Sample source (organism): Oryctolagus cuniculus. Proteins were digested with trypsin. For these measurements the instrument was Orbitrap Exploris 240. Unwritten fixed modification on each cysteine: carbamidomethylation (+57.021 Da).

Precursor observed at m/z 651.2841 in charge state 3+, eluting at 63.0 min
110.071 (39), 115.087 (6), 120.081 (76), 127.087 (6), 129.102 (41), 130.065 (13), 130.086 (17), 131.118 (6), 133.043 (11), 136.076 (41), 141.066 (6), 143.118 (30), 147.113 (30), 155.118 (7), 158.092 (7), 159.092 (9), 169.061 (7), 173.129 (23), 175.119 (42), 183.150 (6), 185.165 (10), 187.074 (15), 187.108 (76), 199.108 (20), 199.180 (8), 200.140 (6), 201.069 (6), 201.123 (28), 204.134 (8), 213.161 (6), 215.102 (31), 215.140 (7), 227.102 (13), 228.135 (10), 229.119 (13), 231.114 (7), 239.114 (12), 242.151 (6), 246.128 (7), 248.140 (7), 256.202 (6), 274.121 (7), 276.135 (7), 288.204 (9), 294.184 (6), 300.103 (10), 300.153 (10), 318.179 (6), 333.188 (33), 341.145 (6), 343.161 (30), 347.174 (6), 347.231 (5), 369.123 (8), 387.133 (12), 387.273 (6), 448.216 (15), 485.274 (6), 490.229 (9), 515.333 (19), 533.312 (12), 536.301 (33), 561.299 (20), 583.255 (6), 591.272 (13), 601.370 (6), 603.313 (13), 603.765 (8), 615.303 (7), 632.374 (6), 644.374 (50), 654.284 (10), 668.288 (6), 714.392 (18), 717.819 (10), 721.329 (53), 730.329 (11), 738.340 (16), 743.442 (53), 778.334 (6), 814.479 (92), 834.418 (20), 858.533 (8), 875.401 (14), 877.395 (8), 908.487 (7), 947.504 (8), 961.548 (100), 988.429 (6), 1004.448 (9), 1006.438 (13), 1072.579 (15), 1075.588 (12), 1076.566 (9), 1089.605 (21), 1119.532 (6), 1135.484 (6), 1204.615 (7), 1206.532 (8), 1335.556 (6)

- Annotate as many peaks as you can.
  immonium H = 110.071, immonium F = 120.081, y(1)-H2O = 129.102, y(1)-NH3 = 130.086, y(1) = 147.113, b(2)-H2O = 169.061, b(2) = 187.074, y(2)-NH3 = 187.108, y(2) = 204.134, b(3)-H2O = 300.103, internal VEA = 300.153, y(3) = 318.179, b(4)-H2O = 387.133, y(6) = 591.272, y(11) 2+ = 603.765, y(12) 2+ = 668.288, y(13) 2+ = 717.819, y(7) = 738.340, y(8) = 875.401, y(9) = 1004.448, y(10) = 1135.484, y(11) = 1206.532, y(12) = 1335.556

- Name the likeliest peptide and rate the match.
  EGMSIVEAMEHFGSENGK - good, 90%
Apparently also in the isolation window: DLKEEDFELLCLDGTR (3+), giving y(1) = 175.119, b(2) = 229.119, y(3) = 333.188, y(4) = 448.216, y(5) = 561.299, b(5) = 615.303, y(6) = 721.329, b(6) = 730.329, y(7) = 834.418, b(7) = 877.395, y(8) = 947.504, b(8) = 1006.438